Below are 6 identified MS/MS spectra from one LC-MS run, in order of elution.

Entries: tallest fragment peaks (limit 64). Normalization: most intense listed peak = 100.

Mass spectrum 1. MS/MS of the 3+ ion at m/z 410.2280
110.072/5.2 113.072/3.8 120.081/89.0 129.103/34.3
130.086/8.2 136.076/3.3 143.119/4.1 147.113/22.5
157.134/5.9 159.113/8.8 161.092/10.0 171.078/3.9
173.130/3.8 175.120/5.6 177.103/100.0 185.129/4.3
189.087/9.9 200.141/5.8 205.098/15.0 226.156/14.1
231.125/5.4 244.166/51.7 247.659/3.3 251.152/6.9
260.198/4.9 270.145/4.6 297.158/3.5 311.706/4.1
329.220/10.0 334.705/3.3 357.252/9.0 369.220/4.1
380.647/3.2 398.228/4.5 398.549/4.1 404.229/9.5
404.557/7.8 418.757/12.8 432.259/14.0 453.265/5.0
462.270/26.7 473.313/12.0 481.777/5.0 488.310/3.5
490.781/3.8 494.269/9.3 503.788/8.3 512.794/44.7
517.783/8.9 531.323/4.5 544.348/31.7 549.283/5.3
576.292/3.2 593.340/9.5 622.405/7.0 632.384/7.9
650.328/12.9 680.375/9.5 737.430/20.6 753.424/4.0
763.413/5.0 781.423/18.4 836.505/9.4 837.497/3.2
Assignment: GFTSVDKHLPK
Match confidence: very strong
Alternatives: none found
Theoretical neutral mass: 1227.6612 Da | Cleavages seen: 9 of 10 | Order taken from the database: G1-F2
Peak labels: a2 = 177.103 | F immonium = 120.081 | y2 = 244.166 | y9^2+ = 512.794 | y1-H2O = 129.103 | y8^2+ = 462.270 | y1 = 147.113 | y6 = 737.430 | b2 = 205.098 | y2-H2O = 226.156 | y7^2+ = 418.757 | internal TS-CO = 161.092 | internal TS = 189.087 | precursor-H2O^3+ = 404.229 | y7 = 836.505 | y3 = 357.252 | y9-H2O^2+ = 503.788 | y1-NH3 = 130.086 | precursor-NH3^3+ = 404.557 | y5 = 622.405 | internal HL = 251.152 | H immonium = 110.072 | y8-H2O^2+ = 453.265 | y6^2+ = 369.220 | y5^2+ = 311.706 | internal TS-H2O = 171.078 | y4^2+ = 247.659

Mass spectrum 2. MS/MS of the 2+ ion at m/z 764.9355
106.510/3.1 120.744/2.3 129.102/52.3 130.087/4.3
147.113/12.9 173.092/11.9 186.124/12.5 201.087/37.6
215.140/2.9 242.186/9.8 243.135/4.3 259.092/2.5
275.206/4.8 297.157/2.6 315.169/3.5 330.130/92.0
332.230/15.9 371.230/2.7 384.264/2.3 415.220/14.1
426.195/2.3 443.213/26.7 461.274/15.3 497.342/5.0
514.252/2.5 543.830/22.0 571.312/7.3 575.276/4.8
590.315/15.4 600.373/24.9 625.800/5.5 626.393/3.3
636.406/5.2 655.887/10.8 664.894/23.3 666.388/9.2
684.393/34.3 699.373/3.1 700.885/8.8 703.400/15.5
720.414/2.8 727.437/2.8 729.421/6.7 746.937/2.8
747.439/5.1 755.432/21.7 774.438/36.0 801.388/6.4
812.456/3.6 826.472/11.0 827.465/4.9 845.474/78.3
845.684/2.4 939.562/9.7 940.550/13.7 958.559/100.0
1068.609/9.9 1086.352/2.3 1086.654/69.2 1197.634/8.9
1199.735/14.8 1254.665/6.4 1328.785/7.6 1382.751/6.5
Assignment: AEEIKLAAIEEGKK
Match confidence: very strong
Alternatives: none found
Theoretical neutral mass: 1527.8508 Da | Cleavages seen: 13 of 13 | Order taken from the database: none
Peak labels: y9 = 958.559 | b3 = 330.130 | y8 = 845.474 | y10 = 1086.654 | y1-H2O = 129.102 | b2 = 201.087 | y7 = 774.438 | b6 = 684.393 | b4 = 443.213 | y11^2+ = 600.373 | y12^2+ = 664.894 | y10^2+ = 543.830 | b7 = 755.432 | y3 = 332.230 | y6 = 703.400 | y5 = 590.315 | y4 = 461.274 | y11 = 1199.735 | a4 = 415.220 | y9-H2O = 940.550 | y1 = 147.113 | internal GK = 186.124 | a2 = 173.092 | b8 = 826.472 | y12-H2O^2+ = 655.887 | internal IK = 242.186 | b6-H2O = 666.388 | b11 = 1197.634 | y12 = 1328.785 | b5 = 571.312 | y13^2+ = 729.421 | b13 = 1382.751 | b12 = 1254.665 | y8-H2O = 827.465 | y2 = 275.206 | y1-NH3 = 130.087 | internal EI = 243.135 | internal EGK = 315.169 | internal EI-CO = 215.140 | a7 = 727.437 | y13-H2O^2+ = 720.414 | internal EIK = 371.230 | internal EGK-H2O = 297.157 | internal EE = 259.092 | internal KLAA = 384.264

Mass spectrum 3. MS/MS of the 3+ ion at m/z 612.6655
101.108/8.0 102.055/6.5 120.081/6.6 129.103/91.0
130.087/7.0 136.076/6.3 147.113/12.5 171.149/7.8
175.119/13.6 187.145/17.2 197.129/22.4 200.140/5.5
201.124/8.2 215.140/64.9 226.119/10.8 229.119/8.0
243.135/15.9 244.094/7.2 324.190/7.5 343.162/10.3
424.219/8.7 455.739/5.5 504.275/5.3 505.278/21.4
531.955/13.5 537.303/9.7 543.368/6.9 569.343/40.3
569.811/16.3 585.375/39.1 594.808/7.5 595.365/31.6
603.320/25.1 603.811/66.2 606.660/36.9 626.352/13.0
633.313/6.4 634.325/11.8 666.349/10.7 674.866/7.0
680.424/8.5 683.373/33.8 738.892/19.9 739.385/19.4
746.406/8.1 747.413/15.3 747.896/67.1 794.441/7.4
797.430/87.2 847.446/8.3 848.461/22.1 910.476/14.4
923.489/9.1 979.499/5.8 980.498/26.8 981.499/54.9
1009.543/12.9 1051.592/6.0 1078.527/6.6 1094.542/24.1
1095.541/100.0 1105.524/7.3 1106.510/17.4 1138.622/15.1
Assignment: EIVENISKEKELGGYK
Match confidence: very strong
Alternatives: none found
Theoretical neutral mass: 1834.9676 Da | Cleavages seen: 12 of 15 | Order taken from the database: E1-I2, G13-Y15
Peak labels: y1-H2O = 129.103 | y14^2+ = 797.430 | y13^2+ = 747.896 | a2 = 215.140 | precursor-H2O^3+ = 606.660 | y12^2+ = 683.373 | y13-H2O^2+ = 738.892 | y13-NH3^2+ = 739.385 | y10^2+ = 569.811 | b2 = 243.135 | y10 = 1138.622 | y14^3+ = 531.955 | y11^2+ = 626.352 | y1 = 147.113 | y6 = 666.349 | internal VEN = 343.162 | y5 = 537.303 | y8 = 923.489 | y4 = 424.219 | K immonium = 101.108 | b3-H2O = 324.190 | y7 = 794.441 | y1-NH3 = 130.087 | y12-NH3^2+ = 674.866 | a1 = 102.055 | Y immonium = 136.076 | y9 = 1051.592

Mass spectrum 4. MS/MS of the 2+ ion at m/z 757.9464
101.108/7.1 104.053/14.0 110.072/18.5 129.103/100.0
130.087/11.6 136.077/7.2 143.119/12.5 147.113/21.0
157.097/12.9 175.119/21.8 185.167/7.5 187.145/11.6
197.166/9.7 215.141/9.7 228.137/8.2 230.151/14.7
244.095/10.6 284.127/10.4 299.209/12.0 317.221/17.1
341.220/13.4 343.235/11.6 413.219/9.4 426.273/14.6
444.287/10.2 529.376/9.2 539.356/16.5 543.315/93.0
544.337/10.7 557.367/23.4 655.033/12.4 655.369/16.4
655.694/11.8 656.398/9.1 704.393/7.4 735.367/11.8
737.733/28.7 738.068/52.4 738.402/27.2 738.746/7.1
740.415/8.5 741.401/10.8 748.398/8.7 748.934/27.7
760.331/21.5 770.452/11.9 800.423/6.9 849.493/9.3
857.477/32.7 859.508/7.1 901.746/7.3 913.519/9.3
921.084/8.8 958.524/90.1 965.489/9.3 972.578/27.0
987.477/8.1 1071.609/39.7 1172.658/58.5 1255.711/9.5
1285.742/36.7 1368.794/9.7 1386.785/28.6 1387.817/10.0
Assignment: KTITITSNIPEGIK
Match confidence: very strong
Alternatives: none found
Theoretical neutral mass: 1513.8716 Da | Cleavages seen: 12 of 13 | Order taken from the database: P10-E11
Peak labels: y1-H2O = 129.103 | y5 = 543.315 | y9 = 958.524 | y11 = 1172.658 | y10 = 1071.609 | y12 = 1285.742 | y8 = 857.477 | y13 = 1386.785 | precursor-H2O^2+ = 748.934 | b9 = 972.578 | b5 = 557.367 | y1 = 147.113 | y3 = 317.221 | b5-H2O = 539.356 | b2 = 230.151 | b4-H2O = 426.273 | y3-H2O = 299.209 | y7 = 770.452 | y1-NH3 = 130.087 | internal TI-CO = 187.145 | b3 = 343.235 | internal PEG = 284.127 | b4 = 444.287 | internal TI = 215.141 | b13 = 1368.794 | b12 = 1255.711 | a5 = 529.376 | y6 = 656.398 | internal NI = 228.137 | a1 = 101.108

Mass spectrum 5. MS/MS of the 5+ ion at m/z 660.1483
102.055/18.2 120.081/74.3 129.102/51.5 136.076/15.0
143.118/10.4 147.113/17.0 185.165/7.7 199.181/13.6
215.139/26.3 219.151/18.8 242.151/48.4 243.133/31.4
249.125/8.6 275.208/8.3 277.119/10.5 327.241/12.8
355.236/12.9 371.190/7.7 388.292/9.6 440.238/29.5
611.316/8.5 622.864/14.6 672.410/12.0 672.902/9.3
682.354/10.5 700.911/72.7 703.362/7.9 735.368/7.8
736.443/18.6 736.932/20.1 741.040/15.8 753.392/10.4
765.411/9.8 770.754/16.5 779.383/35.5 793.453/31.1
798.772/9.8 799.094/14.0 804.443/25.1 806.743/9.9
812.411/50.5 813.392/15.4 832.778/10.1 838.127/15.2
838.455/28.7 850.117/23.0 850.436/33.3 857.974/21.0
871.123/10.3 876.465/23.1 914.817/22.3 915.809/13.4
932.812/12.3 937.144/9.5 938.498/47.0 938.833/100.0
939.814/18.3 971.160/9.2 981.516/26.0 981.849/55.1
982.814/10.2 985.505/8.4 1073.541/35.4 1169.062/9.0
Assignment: AGIIEADDTTYRYLENAGVSREEILELKK
Match confidence: very strong
Alternatives: none found
Theoretical neutral mass: 3295.6936 Da | Cleavages seen: 16 of 28 | Order taken from the database: A1-I3, Y11-L14, N16-A17, S20-E26
Peak labels: y24^3+ M+1 = 938.833 | y12^2+ = 700.911 | y25^3+ M+1 = 981.849 | y1-H2O = 129.102 | b3 = 242.151 | y24^3+ = 938.498 | y14^2+ = 793.453 | y21^3+ M+1 = 838.455 | y25^3+ = 981.516 | y20^3+ = 804.443 | y22^3+ = 876.465 | y23^3+ = 914.817 | y15^2+ = 857.974 | E immonium = 102.055 | y1 = 147.113 | y19^3+ = 770.754 | y21^3+ = 838.127 | Y immonium = 136.076 | y10^2+ = 622.864 | b4 = 355.236 | a4 = 327.241 | y11^2+ = 672.410 | y3 = 388.292 | y2 = 275.208

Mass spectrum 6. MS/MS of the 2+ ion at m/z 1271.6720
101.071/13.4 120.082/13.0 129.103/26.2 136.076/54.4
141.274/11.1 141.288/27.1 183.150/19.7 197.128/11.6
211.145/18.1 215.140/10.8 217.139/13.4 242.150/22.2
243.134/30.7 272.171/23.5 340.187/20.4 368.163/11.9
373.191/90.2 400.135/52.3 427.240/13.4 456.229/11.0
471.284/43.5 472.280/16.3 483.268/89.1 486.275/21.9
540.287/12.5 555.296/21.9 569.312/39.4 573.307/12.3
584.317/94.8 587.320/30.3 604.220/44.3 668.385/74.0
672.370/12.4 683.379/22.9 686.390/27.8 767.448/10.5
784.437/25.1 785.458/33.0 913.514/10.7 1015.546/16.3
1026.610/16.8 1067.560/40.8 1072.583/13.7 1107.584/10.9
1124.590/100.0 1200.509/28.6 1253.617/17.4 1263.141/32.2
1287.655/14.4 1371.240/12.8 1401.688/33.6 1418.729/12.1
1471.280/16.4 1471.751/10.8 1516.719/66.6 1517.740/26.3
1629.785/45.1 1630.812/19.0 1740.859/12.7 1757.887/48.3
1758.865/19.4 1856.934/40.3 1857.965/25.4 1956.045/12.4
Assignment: MIQITVVQIDNYGPWTVTPNPR
Match confidence: very strong
Alternatives: none found
Theoretical neutral mass: 2541.3050 Da | Cleavages seen: 16 of 21 | Order taken from the database: M1-Q3, P14-W15, P19-N20, P21-R22
Peak labels: y10 = 1124.590 | y5 = 584.317 | b3 = 373.191 | y4 = 483.268 | b6-H2O = 668.385 | y13 = 1516.719 | Y immonium = 136.076 | y15 = 1757.887 | y14 = 1629.785 | y9 = 1067.560 | y16 = 1856.934 | b5-H2O = 569.312 | y12 = 1401.688 | b7 = 785.458 | precursor-NH3^2+ = 1263.141 | b5 = 587.320 | b6 = 686.390 | y7 = 784.437 | y2 = 272.171 | y6 = 683.379 | internal IQ = 242.150 | b4 = 486.275 | b15 = 1758.865 | b9 = 1026.610 | y11 = 1287.655 | Q immonium = 101.071 | a2 = 217.139 | b15-H2O = 1740.859 | b12 = 1418.729 | internal IT-H2O = 197.128 | internal IT = 215.140 | b8 = 913.514 | b7-H2O = 767.448

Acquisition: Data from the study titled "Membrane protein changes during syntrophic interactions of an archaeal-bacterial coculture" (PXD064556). The study covers Nitratidesulfovibrio vulgaris str. Hildenborough and Methanococcus maripaludis S2. Experimental condition: treatment: monoculture; material: whole cells; medium: CCMA medium, anaerobic, 37 °C; time: stationary phase. Protease for the digest: trypsin. MS/MS on Orbitrap Exploris 480, fragmentation by HCD.